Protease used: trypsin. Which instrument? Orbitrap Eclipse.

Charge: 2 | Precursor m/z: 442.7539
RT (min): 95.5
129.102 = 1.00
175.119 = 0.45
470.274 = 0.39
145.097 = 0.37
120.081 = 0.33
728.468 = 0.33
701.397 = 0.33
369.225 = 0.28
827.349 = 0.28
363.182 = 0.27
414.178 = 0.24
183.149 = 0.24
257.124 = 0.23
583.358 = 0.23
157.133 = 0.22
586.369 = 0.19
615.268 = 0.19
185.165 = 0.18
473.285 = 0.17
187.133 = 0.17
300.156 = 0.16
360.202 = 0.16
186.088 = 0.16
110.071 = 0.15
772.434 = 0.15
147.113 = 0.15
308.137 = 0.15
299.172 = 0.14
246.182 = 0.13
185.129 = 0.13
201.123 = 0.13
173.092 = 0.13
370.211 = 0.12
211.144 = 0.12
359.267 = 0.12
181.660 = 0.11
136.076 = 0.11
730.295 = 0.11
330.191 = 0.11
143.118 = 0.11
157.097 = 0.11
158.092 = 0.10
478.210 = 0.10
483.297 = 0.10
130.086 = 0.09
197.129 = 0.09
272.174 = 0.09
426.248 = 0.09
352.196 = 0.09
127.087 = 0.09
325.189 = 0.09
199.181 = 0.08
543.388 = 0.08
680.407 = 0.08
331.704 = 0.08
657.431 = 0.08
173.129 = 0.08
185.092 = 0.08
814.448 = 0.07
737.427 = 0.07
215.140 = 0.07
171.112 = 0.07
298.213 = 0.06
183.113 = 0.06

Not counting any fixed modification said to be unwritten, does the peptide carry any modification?
The answer is no.

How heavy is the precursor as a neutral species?
The m/z less the proton mass (1.00728), all multiplied by 2, is 883.493 Da.

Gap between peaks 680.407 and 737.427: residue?
gap=57.020; residue=glycine (G); residue mass=57.021

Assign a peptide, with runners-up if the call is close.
{"FGPLTPPR": "very high, 99%"}

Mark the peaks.
175.119 [y1] | 272.174 [y2] | 369.225 [y3] | 470.274 [y4] | 583.358 [y5] | 680.407 [y6] | 737.427 [y7] | 158.092 [y1-NH3] | 352.196 [y3-NH3] | 331.704 [y6-H2O²⁺] | 120.081 [Imm-F]
Further peaks fit a co-eluting peptide: GVANALLVK (2+, m/z 442.78): 147.113 [y1] | 157.097 [b2] | 246.182 [y2] | 359.267 [y3] | 543.388 [y5] | 657.431 [y6] | 728.468 [y7]